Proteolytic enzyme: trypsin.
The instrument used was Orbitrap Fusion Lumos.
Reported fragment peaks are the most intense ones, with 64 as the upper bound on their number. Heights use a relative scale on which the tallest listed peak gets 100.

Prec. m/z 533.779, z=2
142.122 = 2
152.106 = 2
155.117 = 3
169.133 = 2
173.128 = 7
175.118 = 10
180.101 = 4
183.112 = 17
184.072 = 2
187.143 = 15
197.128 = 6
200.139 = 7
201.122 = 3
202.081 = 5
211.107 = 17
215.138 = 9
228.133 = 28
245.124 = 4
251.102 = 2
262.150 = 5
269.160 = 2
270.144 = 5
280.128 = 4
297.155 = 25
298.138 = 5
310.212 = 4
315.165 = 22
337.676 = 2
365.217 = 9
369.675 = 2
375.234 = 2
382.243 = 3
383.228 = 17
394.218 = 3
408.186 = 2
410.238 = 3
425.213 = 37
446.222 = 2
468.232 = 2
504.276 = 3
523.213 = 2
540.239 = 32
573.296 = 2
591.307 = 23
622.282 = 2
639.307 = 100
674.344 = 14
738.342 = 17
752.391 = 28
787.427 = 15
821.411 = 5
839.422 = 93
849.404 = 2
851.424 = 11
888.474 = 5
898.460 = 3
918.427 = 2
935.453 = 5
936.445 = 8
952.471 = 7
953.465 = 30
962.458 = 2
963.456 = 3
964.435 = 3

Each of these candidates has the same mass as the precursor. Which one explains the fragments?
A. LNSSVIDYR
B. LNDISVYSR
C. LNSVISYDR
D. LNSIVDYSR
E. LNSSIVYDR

Best fit: D
Per candidate, the matched b and y ions number 6 for A, 6 for B, 7 for C, 10 for D and 6 for E.

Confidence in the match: 0.99
Matched peaks: 175.118 y1; 262.150 y2; 425.213 y3; 540.239 y4; 639.307 y5; 752.391 y6; 839.422 y7; 953.465 y8; 228.133 b2; 315.165 b3; 245.124 y2-NH3; 408.186 y3-NH3; 523.213 y4-NH3; 622.282 y5-NH3; 821.411 y7-H2O; 935.453 y8-H2O; 936.445 y8-NH3; 468.232 y8-H2O^2; 211.107 b2-NH3; 297.155 b3-H2O; 298.138 b3-NH3; 410.238 b4-H2O; 200.139 a2; 173.128 internal SI-CO; 183.112 internal SI-H2O; 184.072 internal NS-H2O; 201.122 internal SI; 202.081 internal NS; 251.102 internal YS
Probable second peptide in the scan: LTLM[Oxidation]SESLR/2 at m/z 533.28, with 215.138 b2; 375.234 y3; 504.276 y4; 591.307 y5; 738.342 y6; 851.424 y7; 952.471 y8